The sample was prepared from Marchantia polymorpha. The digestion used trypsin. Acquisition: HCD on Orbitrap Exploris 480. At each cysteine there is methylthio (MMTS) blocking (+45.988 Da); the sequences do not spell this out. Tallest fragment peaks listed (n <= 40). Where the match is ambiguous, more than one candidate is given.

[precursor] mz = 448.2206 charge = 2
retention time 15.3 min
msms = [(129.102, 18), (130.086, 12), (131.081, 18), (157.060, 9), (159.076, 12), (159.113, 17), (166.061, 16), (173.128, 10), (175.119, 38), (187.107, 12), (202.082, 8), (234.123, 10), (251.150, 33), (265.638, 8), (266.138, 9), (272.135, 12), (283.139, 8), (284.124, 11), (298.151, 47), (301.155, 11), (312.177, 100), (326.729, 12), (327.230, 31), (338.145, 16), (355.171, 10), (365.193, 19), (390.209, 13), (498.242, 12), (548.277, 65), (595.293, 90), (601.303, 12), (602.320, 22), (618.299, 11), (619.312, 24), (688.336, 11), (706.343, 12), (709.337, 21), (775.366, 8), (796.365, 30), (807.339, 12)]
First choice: VSNPADHR
Match confidence: 0.99
Mods: none | Formula: C36H58N14O13 | Bonds covered: 6 of 7 | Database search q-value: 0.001 | Protein match: LysM domain-containing protein (AXG93_4448s1050, A0A176VD03) | Protein's organism: Marchantia polymorpha | Cleavage: one end was not made by the enzyme | Stretches of unproven order: A5-D6
Identified fragments: a2 159.113, y1 175.119, b2 187.107, int. SN 202.082, b3-H2O 283.139, b3-NH3 284.124, y5++ 298.151, y2 312.177, y6++ 355.171, y4 498.242, y5 595.293, y6 709.337, y7 796.365